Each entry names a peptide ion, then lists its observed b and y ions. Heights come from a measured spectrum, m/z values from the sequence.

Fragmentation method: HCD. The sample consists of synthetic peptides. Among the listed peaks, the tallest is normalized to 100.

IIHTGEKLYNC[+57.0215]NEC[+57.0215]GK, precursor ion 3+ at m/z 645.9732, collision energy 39
147.113 35 y1
204.134 58 y2
227.175 7 b2
364.165 100 y3
364.234 41 b3
493.208 26 y4
607.250 37 y5
643.287 10 y10²⁺
651.346 10 b6
736.319 7 y12²⁺
767.281 57 y6
779.441 4 b7
786.843 7 y13²⁺
855.372 6 y14²⁺
881.324 59 y7
892.525 4 b8
1044.387 55 y8
1157.471 24 y9
1285.566 7 y10
1471.630 4 y12

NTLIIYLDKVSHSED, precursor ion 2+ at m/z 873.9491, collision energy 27
216.098 52 b2
329.182 100 b3
350.119 10 y3
442.266 100 b4
487.178 23 y4
555.350 26 b5
574.210 26 y5
653.320 10 y11²⁺
673.279 13 y6
699.393 13 b12²⁺
709.862 16 y12²⁺
718.413 10 b6
742.909 23 b13²⁺
766.404 23 y13²⁺
801.374 19 y7
807.430 23 b14²⁺
816.928 10 y14²⁺
831.497 3 b7
916.401 39 y8
1029.485 42 y9
1173.688 13 b10
1192.548 90 y10
1260.720 10 b11
1305.632 97 y11
1418.716 29 y12
1531.800 6 y13

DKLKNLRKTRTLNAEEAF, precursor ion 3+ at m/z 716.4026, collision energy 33
166.086 100 y1
237.123 32 y2
244.129 12 b2
357.213 7 b3
599.351 10 b5
627.394 1 b10²⁺
734.460 1 b12²⁺
774.928 3 y13²⁺
791.481 5 b13²⁺
827.000 7 b14²⁺
831.950 7 y14²⁺
891.521 36 b15²⁺
895.997 14 y15²⁺
952.539 24 y16²⁺
956.042 68 b16²⁺
991.561 27 b17²⁺

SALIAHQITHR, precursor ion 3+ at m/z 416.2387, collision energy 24
159.076 24 b2
175.119 4 y1
272.160 8 b3
312.178 2 y2
396.217 26 y6²⁺
413.226 8 y3
431.736 51 y7²⁺
488.278 57 y8²⁺
526.310 8 y4
536.799 2 b10²⁺
544.820 100 y9²⁺
580.338 12 y10²⁺
654.368 12 y5
791.427 4 y6
862.464 5 y7

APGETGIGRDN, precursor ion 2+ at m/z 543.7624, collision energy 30
169.097 15 b2
226.119 6 b3
355.161 14 b4
456.209 3 b5
461.210 15 y4
477.736 3 b10²⁺
508.244 100 y10²⁺
513.230 7 b6
574.294 6 y5
626.314 2 b7
631.316 20 y6
732.363 31 y7
861.406 5 y8
918.428 37 y9
1015.480 2 y10

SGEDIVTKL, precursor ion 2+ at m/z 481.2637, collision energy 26
132.102 26 y1
145.061 59 b2
260.197 55 y2
274.103 44 b3
287.202 2 y5²⁺
361.245 76 y3
389.130 62 b4
409.237 6 y7²⁺
415.716 8 b8²⁺
437.748 4 y8²⁺
460.313 100 y4
502.214 38 b5
573.397 45 y5
601.283 22 b6
688.424 100 y6
702.330 20 b7
817.467 50 y7
830.425 11 b8
874.488 34 y8

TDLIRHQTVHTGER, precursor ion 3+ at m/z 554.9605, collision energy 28
175.119 16 y1
217.082 23 b2
300.148 39 y5²⁺
330.166 11 b3
349.683 8 y6²⁺
361.183 8 y3
432.738 30 b7²⁺
462.231 39 y4
464.236 8 y8²⁺
483.262 100 b8²⁺
532.796 23 b9²⁺
599.290 74 y5
601.325 28 b10²⁺
610.816 21 y10²⁺
651.849 3 b11²⁺
667.358 46 y11²⁺
698.358 23 y6
723.900 61 y12²⁺
736.410 20 b6
744.881 13 b13²⁺
781.413 33 y13²⁺
799.406 20 y7
1064.585 23 b9

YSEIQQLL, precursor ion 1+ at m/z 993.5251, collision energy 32
132.102 10 y1
245.186 17 y2
251.103 25 b2
373.245 11 y3
380.145 100 b3
493.229 51 b4
501.303 6 y4
621.288 32 b5
749.346 32 b6
862.430 11 b7

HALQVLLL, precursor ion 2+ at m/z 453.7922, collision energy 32
132.102 35 y1
209.103 6 b2
245.186 25 y2
322.187 39 b3
331.703 2 b6²⁺
450.246 10 b4
549.314 17 b5
662.398 100 b6
775.482 6 b7

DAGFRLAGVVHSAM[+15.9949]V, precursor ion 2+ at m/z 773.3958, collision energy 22
265.122 13 y2
336.159 9 y3
423.191 20 y4
547.262 3 b5
560.250 37 y5
562.304 18 b11²⁺
578.319 3 y11²⁺
605.820 33 b12²⁺
641.339 44 b13²⁺
651.853 2 y12²⁺
659.318 26 y6
660.346 7 b6
680.364 7 y13²⁺
714.856 100 b14²⁺
715.882 68 y14²⁺
731.383 8 b7
788.405 2 b8
815.408 9 y8
886.445 3 y9
887.473 27 b9
986.542 38 b10
999.529 3 y10
1123.601 25 b11
1210.633 4 b12
1281.670 6 b13

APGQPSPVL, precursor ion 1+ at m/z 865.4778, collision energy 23
328.223 20 y3
354.177 28 b4
415.255 2 y4
451.230 4 b5
512.308 100 y5
538.262 41 b6
635.315 1 b7
640.366 4 y6
697.388 8 y7
734.383 31 b8
794.441 11 y8

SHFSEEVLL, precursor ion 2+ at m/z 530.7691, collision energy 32
132.102 27 y1
225.098 20 b2
245.186 29 y2
359.146 1 b6²⁺
372.167 24 b3
459.199 8 b4
588.241 15 b5
717.284 100 b6
816.352 76 b7
929.436 10 b8

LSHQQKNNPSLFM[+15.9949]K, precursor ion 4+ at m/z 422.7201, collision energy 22
147.113 12 y1
277.654 6 y4²⁺
294.148 9 y2
317.498 3 b8³⁺
349.849 12 b9³⁺
369.696 34 y6²⁺
378.860 16 b10³⁺
416.555 19 b11³⁺
418.722 50 b7²⁺
441.217 69 y3
475.744 97 b8²⁺
524.270 6 b9²⁺
525.596 25 y13³⁺
554.301 100 y4
567.786 31 b10²⁺
594.299 6 b5
641.333 19 y5

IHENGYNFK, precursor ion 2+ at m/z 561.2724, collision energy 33
147.113 63 y1
251.150 78 b2
294.181 28 y2
380.193 16 b3
408.224 21 y3
504.730 100 y8²⁺
571.287 10 y4
628.309 17 y5
714.321 10 b6
742.352 32 y6
828.363 9 b7
871.394 72 y7
1008.453 8 y8